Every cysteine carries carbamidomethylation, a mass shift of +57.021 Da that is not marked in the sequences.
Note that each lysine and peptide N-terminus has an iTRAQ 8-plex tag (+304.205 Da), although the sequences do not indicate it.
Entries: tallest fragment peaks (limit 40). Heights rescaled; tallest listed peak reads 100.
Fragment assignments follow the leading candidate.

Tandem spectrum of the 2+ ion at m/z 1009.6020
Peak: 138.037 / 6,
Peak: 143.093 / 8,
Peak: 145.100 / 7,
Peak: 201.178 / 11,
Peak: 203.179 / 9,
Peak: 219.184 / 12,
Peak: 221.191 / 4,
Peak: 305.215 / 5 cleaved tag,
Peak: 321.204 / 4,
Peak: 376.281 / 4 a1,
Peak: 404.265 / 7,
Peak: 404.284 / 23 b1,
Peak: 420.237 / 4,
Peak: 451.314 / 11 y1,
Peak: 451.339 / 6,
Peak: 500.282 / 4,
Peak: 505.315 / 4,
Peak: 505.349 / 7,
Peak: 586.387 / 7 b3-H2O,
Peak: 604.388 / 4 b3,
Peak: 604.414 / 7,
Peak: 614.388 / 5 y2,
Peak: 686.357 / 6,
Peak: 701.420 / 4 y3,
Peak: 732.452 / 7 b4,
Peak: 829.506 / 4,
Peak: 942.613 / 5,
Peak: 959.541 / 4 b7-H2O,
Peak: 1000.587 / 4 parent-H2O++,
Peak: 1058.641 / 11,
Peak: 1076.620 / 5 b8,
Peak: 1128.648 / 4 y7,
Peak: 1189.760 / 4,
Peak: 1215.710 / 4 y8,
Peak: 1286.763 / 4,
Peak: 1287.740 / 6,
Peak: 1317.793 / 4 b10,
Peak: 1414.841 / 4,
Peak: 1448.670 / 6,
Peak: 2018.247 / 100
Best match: VTVQASSVIQSYK [near certain]
PTMs: only the fixed ones
Chemical formula: C76[13C]14H152N22[15N]2O27
Cleavages seen: 9 of 12
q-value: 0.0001
Order not shown by the fragments: T2-V3, S7-V8, I9-Q10

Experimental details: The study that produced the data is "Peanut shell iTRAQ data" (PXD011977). Organism(s): Arachis hypogaea. Sample details: run type: fraction series; material: shell; extract: high-pH reversed-phase peptide fraction; itraq channels: mixed treatment conditions. For digestion, trypsin was used. The peptides were measured on TripleTOF 5600.